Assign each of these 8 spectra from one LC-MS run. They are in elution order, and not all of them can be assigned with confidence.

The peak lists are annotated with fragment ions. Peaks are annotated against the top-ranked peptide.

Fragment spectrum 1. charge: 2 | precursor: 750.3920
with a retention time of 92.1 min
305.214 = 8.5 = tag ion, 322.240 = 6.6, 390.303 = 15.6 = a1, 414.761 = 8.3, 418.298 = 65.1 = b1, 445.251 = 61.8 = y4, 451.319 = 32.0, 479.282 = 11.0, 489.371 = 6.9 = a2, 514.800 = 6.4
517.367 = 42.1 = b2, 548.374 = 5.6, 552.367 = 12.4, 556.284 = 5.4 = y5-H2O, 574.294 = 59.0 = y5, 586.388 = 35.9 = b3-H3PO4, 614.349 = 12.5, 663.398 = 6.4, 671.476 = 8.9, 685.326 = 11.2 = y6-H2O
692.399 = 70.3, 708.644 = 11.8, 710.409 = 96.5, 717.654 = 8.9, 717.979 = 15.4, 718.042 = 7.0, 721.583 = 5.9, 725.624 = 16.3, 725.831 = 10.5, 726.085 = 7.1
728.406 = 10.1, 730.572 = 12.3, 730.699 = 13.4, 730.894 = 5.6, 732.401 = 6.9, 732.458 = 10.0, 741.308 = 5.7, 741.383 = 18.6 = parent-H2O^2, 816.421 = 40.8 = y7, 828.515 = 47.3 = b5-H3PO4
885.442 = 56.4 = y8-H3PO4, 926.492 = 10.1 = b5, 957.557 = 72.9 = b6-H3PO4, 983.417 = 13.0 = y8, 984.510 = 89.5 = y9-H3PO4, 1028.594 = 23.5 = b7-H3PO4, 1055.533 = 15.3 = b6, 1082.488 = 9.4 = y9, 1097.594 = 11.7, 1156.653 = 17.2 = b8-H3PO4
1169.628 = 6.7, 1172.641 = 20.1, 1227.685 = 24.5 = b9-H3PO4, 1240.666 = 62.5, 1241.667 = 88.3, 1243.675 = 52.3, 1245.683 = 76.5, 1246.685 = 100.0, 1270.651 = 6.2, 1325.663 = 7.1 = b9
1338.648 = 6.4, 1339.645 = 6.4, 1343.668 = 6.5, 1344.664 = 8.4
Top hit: (+304.21)-LVS(+79.97)LEEAQAR, 99%
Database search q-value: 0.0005

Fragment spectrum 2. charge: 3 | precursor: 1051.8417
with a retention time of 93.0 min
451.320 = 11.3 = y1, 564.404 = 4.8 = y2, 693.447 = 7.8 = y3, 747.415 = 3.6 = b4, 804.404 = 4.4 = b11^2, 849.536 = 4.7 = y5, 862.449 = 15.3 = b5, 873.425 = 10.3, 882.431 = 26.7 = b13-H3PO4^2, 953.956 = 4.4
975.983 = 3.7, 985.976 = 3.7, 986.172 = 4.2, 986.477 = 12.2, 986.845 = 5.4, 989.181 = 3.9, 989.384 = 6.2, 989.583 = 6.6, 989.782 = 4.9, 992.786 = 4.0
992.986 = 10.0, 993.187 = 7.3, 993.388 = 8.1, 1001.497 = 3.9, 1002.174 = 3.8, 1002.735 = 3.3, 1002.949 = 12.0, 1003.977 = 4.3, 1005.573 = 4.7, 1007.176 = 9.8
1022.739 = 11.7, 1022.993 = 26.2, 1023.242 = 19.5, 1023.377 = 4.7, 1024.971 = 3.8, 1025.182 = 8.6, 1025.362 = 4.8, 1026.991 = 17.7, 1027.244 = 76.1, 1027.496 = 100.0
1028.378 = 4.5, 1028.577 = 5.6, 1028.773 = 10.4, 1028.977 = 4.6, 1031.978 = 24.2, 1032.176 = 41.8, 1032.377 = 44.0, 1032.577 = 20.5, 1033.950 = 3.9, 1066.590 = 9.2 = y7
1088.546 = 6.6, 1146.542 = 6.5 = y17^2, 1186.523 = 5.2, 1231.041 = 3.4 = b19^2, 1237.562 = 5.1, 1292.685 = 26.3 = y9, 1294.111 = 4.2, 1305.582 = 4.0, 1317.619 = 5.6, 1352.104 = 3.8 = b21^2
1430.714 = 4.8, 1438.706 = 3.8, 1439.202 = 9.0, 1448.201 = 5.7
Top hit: (+304.21)-ALEEDLC(+57.02)RQTSSS(+79.97)PEGC(+57.02)GVEIK(+304.21), 75%; or (+304.21)-ALEEDLC(+57.02)RQTSS(+79.97)SPEGC(+57.02)GVEIK(+304.21), 10%; or something else, 15%
The fragments leave the site open.

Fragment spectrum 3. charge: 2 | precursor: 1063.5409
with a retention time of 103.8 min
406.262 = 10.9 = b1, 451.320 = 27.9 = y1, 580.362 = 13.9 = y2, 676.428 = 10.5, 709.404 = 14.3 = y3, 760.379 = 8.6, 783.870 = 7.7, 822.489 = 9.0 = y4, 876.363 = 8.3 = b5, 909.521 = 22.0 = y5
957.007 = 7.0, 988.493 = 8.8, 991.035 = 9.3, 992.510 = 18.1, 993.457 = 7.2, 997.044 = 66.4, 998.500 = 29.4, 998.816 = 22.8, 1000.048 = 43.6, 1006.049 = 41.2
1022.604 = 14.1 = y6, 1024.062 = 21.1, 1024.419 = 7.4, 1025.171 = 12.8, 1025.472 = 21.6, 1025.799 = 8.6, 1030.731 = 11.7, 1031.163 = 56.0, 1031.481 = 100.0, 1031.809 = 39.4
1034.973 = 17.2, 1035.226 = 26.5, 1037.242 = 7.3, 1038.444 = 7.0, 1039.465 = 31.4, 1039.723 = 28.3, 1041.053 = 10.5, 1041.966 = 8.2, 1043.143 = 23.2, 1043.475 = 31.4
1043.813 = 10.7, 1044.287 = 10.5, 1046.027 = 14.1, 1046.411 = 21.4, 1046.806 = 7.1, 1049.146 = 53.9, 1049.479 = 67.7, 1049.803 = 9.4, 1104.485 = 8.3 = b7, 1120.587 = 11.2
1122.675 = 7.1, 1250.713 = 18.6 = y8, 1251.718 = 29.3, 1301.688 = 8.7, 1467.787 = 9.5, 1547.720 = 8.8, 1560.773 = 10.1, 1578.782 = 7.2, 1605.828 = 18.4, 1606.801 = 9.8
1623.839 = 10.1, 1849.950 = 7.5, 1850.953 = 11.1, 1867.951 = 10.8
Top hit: (+304.21)-TS(+79.97)STDEVLSLEEK(+304.21), 40%; or (+304.21)-TSS(+79.97)TDEVLSLEEK(+304.21), 40%; or (+304.21)-TSST(+79.97)DEVLSLEEK(+304.21), 10%
The fragments leave the site open.

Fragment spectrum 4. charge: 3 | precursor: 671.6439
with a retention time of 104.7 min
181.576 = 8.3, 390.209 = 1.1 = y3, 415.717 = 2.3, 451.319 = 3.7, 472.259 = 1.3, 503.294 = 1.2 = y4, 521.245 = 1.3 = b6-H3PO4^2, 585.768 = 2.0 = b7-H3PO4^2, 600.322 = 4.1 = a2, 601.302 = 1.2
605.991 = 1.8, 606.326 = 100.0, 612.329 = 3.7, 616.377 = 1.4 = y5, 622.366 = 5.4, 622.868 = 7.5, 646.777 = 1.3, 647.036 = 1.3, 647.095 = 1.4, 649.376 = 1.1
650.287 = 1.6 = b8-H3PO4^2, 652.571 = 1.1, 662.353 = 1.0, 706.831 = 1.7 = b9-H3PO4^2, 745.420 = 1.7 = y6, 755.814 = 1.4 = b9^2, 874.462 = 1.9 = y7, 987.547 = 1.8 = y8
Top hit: (+304.21)-S(+79.97)RC(+57.02)AS(+79.97)LEEILSQR, 90%
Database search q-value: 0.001

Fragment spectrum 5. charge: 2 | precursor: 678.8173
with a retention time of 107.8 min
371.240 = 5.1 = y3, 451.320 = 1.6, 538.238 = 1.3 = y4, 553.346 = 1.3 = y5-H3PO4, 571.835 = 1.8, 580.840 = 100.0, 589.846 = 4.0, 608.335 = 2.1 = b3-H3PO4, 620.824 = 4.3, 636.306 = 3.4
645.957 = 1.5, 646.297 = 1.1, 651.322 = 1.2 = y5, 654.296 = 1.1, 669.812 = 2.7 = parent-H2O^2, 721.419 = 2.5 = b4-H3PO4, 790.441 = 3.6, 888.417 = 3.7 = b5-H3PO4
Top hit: (+304.21)-S(+79.97)FSIS(+79.97)PVR, 55%; or (+304.21)-SFS(+79.97)IS(+79.97)PVR, 35%
The fragments leave the site open.

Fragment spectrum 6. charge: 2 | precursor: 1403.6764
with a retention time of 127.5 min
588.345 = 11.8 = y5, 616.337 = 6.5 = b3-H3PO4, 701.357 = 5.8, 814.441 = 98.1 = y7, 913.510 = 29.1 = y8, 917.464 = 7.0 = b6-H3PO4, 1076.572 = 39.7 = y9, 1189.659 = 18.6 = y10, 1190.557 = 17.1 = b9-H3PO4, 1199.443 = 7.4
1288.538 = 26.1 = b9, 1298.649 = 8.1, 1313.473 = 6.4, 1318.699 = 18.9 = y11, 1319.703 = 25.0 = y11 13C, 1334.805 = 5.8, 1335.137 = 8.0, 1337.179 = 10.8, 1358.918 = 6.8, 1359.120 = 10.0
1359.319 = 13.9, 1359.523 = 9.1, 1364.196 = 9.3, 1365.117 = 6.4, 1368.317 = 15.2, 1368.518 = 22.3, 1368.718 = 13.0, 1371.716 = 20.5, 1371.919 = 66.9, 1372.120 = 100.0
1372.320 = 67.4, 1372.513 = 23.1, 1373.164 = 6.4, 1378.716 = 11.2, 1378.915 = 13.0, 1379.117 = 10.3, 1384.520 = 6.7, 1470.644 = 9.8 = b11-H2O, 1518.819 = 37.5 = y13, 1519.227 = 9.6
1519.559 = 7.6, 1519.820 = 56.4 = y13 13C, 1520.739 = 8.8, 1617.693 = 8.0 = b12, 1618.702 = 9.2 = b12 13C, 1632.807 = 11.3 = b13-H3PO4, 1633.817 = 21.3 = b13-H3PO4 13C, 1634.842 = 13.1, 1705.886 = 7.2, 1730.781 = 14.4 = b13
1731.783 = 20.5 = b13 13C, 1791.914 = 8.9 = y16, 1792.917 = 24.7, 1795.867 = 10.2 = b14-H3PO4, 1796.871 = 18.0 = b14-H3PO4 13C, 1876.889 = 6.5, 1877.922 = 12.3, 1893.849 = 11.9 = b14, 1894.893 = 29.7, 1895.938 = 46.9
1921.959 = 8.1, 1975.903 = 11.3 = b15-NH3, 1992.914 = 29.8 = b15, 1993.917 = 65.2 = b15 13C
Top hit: (+304.21)-QNS(+79.97)ATESADSIEIYVPEAQTRL, 70%; or (+304.21)-QNSAT(+79.97)ESADSIEIYVPEAQTRL, 15%; or something else, 15%
The fragments leave the site open.

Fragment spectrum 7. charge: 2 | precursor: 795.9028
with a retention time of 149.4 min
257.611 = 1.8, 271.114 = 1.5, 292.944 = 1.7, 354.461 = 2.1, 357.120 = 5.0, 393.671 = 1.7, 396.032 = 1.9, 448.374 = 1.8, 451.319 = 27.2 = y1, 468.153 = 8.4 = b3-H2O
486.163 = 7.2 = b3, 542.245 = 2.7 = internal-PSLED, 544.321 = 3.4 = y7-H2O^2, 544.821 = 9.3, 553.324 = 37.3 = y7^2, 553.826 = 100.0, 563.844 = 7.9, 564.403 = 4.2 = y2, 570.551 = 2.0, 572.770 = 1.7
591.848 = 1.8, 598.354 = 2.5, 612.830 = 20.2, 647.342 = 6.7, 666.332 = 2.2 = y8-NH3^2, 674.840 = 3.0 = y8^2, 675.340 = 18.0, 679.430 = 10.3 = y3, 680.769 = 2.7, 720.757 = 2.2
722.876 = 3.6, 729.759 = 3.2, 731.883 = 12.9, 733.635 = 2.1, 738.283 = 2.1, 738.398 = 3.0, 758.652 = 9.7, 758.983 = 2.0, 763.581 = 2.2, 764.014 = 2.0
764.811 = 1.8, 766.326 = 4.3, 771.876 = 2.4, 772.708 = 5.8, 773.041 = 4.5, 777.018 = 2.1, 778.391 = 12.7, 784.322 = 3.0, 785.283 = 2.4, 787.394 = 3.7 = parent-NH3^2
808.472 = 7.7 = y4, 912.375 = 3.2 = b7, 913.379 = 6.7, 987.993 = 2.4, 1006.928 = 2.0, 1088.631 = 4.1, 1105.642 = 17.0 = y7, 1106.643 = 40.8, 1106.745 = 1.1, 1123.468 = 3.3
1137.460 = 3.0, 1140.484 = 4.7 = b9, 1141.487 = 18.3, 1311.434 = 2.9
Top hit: (+42.01)-SLY(+79.97)PSLEDLK(+304.21), 95%

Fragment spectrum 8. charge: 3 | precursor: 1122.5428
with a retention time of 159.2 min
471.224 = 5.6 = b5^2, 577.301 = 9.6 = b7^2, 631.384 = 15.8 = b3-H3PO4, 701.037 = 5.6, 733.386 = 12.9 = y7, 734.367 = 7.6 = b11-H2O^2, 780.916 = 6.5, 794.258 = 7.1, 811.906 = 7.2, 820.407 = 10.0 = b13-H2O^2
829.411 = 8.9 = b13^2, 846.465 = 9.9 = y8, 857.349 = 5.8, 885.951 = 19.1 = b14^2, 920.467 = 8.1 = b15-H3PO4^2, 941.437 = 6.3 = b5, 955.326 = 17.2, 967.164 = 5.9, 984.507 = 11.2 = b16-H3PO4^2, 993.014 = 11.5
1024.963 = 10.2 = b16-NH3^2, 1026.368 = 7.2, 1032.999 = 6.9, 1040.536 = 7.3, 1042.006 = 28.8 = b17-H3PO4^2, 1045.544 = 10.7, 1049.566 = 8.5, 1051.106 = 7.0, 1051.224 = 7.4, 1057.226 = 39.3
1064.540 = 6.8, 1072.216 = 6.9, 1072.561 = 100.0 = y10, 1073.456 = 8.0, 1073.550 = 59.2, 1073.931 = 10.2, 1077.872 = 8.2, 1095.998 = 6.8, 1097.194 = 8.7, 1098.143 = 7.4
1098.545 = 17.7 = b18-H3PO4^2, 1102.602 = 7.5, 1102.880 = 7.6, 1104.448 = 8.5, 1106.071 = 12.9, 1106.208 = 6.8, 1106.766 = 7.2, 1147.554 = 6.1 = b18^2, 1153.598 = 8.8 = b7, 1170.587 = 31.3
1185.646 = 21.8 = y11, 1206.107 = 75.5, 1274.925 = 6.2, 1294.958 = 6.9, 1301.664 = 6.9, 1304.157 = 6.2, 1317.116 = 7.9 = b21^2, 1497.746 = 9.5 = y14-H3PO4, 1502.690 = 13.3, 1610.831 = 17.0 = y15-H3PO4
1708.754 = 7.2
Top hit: (+304.21)-TRS(+79.97)PDVISSASTALS(+79.97)QDIPEIASEALSR, 75%; or something else, 25%

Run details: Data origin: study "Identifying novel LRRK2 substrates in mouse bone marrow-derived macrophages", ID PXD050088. Organism: Mus musculus. The sample: material: bone marrow-derived macrophages. The peptides come from proteins digested with trypsin. Instrument and fragmentation method: Orbitrap Eclipse, CID.